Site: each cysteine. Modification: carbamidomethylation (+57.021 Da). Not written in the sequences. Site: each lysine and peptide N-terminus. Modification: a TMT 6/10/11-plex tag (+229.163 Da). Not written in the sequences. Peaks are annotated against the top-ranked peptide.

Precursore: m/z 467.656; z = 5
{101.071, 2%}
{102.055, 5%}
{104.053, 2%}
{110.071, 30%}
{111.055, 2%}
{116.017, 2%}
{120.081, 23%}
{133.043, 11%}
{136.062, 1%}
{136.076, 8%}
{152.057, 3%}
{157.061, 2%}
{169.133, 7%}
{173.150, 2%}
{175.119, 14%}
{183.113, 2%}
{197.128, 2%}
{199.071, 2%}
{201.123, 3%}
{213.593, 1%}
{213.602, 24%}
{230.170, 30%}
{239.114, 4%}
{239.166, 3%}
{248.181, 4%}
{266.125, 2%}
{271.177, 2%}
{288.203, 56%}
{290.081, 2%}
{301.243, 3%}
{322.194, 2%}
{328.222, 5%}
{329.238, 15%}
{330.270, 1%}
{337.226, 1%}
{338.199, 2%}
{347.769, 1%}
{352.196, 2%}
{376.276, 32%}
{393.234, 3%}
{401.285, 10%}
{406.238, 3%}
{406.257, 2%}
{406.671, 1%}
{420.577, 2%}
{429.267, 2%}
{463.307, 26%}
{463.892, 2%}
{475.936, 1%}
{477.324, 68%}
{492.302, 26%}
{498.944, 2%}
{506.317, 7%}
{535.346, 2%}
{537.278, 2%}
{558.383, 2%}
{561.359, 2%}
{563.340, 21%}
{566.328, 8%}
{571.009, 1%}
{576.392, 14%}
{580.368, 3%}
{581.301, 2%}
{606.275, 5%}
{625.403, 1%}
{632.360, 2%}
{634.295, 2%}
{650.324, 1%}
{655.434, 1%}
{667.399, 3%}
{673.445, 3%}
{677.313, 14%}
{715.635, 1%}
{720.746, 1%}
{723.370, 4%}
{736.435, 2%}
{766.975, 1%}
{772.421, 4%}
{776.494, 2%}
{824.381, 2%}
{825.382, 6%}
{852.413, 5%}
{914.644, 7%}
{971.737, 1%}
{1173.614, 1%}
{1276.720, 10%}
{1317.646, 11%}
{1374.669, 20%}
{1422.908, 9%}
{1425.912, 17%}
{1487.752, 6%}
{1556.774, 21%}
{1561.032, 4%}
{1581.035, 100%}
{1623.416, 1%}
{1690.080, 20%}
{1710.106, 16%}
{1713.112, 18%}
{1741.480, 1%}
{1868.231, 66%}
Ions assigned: {"376.28": "y1", "477.32": "y2", "239.17": "y2 2+", "576.39": "y3", "673.45": "y4", "337.23": "y4 2+", "329.24": "b1", "492.30": "b2", "563.34": "b3", "723.37": "b4", "852.41": "b5", "1317.65": "b9", "1374.67": "b10", "1487.75": "b11", "558.38": "y3-H2O", "655.43": "y4-H2O", "328.22": "y4-H2O 2+", "650.32": "b9-H2O 2+", "1556.77": "b12-H2O", "301.24": "a1", "535.35": "a3", "101.07": "immonium Q", "102.06": "immonium E", "110.07": "immonium H", "133.04": "immonium C(cam)", "136.08": "immonium Y", "230.17": "intact tag"}
Assignment: VYACEVTHQGLSSPVTK
Match probability: 0.99
Measured neutral mass: 2333.244 Da

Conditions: Biological source: Homo sapiens. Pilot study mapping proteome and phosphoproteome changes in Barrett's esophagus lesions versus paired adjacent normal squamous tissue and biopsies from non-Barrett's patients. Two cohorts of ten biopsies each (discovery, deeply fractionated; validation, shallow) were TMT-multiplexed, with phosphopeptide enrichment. Proteins were subjected to digestion with trypsin. The mass spectrometer used for acquisition was Q Exactive HF-X. Fragment m/z values are singly charged equivalents where a charge could be assigned, and as recorded otherwise.